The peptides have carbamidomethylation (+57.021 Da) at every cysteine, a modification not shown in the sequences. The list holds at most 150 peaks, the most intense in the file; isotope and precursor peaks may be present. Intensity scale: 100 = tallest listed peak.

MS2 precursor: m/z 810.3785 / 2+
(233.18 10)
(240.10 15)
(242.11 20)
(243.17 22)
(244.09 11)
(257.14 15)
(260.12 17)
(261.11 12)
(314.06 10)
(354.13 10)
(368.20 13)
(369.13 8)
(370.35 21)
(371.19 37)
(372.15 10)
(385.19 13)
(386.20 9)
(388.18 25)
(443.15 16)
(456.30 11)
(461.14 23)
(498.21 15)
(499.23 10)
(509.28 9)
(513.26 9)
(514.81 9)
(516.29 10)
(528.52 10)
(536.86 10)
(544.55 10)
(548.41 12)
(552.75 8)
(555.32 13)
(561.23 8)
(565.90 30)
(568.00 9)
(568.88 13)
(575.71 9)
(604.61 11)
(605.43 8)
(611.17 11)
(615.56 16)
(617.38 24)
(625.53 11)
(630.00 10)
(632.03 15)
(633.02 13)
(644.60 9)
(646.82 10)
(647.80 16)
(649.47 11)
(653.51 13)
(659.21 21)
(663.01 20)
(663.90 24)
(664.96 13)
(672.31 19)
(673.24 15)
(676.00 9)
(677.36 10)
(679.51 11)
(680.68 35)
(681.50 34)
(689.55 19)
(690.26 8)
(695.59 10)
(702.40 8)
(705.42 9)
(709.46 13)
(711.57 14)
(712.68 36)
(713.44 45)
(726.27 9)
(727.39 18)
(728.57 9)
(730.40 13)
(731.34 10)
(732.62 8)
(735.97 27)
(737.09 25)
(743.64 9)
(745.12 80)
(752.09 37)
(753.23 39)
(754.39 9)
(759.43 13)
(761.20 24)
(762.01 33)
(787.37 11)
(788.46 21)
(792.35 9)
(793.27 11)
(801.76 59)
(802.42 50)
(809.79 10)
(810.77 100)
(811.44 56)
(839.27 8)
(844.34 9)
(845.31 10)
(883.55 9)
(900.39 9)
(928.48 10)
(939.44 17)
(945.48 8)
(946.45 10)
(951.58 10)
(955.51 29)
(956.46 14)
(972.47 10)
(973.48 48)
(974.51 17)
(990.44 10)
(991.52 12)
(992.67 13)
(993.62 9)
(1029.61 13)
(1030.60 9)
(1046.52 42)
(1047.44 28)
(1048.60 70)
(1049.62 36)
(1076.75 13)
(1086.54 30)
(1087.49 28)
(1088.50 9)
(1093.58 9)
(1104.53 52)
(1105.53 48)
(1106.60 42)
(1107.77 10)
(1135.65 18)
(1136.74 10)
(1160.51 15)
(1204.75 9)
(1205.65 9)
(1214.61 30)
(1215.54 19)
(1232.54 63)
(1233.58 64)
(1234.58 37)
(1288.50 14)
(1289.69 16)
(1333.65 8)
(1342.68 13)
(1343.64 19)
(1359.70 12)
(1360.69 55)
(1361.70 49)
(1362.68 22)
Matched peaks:
1232.54	b10+
801.76	prec-H2O++
1360.69	b11+
1104.53	b9+
1361.70	b11+ isotope
973.48	b8+
1046.52	y8+
1086.54	b9-H2O+
955.51	b8-H2O+
1047.44	y8+ isotope
388.18	y3+
461.14	b4+
243.17	y2-NH3+ or b2-H2O+
1343.64	b11-NH3+
974.51	b8+ isotope
260.12	y2+
443.15	b4-H2O+
1342.68	y11-NH3+ or b11-H2O+
730.40	b6+
261.11	b2+
1359.70	y11+
516.29	y4+
314.06	b3-H2O+
233.18	a2+
Rank 1: EMAEIRDQMQQQL 99%
PTMs: none
Chemical formula: C65H110N20O24S2
Precursor error: -1.2 ppm
Bond coverage: 8 of 12
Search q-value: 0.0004
Peptide ends: one end was not made by the enzyme
Residues the ladder does not order: E1-M2, A3-E4, D7-Q8, Q12-L13

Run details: Organism: Homo sapiens. Sample conditions: strain: HEK293 Flp-In T-REx; material: centrosome-nucleus complexes; extract: streptavidin pull-down (BioID). The digesting enzyme was trypsin. Spectra were acquired by CID fragmentation; the instrument was Orbitrap Fusion. Fragments were measured at unit resolution, so match them within 0.5 m/z.